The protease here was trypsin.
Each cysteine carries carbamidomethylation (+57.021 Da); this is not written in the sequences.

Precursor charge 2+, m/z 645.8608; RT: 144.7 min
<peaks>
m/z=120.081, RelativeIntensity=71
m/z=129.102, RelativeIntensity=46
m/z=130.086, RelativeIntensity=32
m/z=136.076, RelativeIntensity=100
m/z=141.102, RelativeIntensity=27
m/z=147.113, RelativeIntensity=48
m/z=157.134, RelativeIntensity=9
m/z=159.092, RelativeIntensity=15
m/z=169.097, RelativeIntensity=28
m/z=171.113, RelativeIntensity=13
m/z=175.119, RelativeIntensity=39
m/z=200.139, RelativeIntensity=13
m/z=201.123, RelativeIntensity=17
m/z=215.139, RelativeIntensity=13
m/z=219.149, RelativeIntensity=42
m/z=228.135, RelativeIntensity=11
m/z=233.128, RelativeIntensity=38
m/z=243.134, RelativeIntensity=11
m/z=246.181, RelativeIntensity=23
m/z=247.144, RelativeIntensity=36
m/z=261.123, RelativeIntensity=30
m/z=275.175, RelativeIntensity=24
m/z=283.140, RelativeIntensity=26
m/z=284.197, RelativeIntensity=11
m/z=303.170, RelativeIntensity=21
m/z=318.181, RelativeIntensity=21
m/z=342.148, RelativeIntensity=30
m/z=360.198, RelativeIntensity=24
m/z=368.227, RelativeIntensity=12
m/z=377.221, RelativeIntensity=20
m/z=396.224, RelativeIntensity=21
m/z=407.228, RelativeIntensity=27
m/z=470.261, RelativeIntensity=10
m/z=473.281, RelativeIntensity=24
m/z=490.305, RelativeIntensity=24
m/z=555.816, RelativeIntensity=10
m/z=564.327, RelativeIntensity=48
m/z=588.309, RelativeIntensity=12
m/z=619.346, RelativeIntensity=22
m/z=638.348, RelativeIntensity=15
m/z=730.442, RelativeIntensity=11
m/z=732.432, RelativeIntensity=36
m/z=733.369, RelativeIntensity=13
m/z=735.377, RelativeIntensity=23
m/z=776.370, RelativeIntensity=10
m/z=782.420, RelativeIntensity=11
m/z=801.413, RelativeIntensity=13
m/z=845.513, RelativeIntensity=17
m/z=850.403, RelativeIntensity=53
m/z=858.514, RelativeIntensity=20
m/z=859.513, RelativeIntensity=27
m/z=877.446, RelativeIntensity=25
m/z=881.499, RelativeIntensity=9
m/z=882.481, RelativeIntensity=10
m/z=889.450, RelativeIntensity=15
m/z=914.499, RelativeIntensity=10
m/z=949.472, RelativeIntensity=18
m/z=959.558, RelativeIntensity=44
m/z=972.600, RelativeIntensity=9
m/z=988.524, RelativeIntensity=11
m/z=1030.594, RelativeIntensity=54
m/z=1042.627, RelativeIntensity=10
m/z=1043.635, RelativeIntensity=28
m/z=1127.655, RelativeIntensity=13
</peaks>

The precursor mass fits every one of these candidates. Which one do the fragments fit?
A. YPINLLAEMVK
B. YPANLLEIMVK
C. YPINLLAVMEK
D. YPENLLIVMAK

Answer: B (YPANLLEIMVK). Matches among the b and y ions: 8 for A, 14 for B, 5 for C and 5 for D.

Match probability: 99%
Explained peaks:
mz,ion
129.102,y1-H2O
130.086,y1-NH3
136.076,imm(Y)
141.102,internal-PA-CO
147.113,y1
169.097,internal-PA
200.139,internal-NL-CO
215.139,internal-LE-CO
228.135,internal-NL
233.128,a2
243.134,internal-LE
246.181,y2
261.123,b2
283.140,internal-PAN
360.198,y3-NH3
377.221,y3
396.224,internal-PANL
470.261,internal-NLLE
473.281,y4-NH3
490.305,y4
555.816,y10-NH3++
564.327,y10++
619.346,y5
638.348,internal-PANLLE
732.432,y6
801.413,b7
845.513,y7
914.499,b8
959.558,y8
1030.594,y9
1127.655,y10